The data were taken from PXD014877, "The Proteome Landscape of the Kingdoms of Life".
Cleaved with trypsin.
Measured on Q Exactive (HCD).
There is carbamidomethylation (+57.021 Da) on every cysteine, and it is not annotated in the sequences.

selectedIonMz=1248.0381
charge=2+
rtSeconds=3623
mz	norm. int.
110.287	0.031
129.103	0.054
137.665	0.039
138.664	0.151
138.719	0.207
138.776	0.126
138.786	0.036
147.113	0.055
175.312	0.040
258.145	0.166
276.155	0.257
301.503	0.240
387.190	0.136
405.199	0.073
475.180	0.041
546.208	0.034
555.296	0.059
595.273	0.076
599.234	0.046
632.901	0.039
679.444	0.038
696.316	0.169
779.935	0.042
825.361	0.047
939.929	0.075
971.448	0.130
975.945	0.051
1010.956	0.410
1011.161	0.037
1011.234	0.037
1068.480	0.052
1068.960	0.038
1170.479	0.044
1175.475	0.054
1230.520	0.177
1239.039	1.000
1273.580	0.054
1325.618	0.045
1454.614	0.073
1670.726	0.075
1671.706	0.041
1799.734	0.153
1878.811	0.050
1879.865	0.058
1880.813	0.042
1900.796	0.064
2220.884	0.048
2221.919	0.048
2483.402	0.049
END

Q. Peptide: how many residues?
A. Length: 21 residues.

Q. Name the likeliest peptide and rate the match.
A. ETEDAAPTRPQEESEETW[Trp->Kynurenin]EEK, probable

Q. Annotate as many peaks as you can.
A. 129.103 y1-18; 147.113 y1; 258.145 y2-18; 276.155 y2; 387.190 y3-18; 405.199 y3; 546.208 b5; 595.273 y4; 599.234 b6-18; 696.316 y5; 825.361 y6; 939.929 y15^2+; 971.448 b9; 1010.956 y17^2+; 1068.480 b10; 1170.479 y9; 1239.039 parent-18^2+; 1325.618 b12; 1454.614 b13; 1670.726 b15; 1799.734 b16; 1878.811 y15; 1900.796 b17